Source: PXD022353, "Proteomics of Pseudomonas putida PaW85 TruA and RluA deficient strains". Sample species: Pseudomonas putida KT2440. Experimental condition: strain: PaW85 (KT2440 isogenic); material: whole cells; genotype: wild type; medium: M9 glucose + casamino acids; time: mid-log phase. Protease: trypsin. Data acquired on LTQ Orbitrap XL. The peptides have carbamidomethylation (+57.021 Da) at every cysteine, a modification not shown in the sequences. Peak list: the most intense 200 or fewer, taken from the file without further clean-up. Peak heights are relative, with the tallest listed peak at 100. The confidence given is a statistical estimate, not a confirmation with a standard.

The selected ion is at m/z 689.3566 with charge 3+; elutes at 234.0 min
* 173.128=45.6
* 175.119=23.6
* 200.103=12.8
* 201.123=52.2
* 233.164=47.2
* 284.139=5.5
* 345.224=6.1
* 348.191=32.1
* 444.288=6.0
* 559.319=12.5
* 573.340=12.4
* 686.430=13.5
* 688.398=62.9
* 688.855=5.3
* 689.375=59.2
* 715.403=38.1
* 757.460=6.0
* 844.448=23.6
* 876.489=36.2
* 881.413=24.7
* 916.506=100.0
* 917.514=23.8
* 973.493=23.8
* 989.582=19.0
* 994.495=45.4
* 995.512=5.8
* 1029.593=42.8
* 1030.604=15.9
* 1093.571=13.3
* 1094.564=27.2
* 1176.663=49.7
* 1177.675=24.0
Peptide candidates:
* FTDRFVDLVEEGVDVAVR (0.99)
Formula: C92H144N24O30
Monoisotopic mass: 2065.0480 Da
Error: -0.0 ppm
Cleavages seen: 9 of 17
From protein: Transcriptional regulator, LysR family (PP_3170, Q88I31)
Annotated peaks:
- y1, 175.119
- y3, 345.224
- y4, 444.288
- y5, 559.319
- y7, 715.403
- y8, 844.448
- y9, 973.493
- b7, 881.413
- b8, 994.495
- b9, 1093.571
Further peaks fit a co-eluting peptide: SLFIDDTLAILR [z=2] - b2 201.123, b3 348.191, y8 916.506, y9 1029.593, y10 1176.663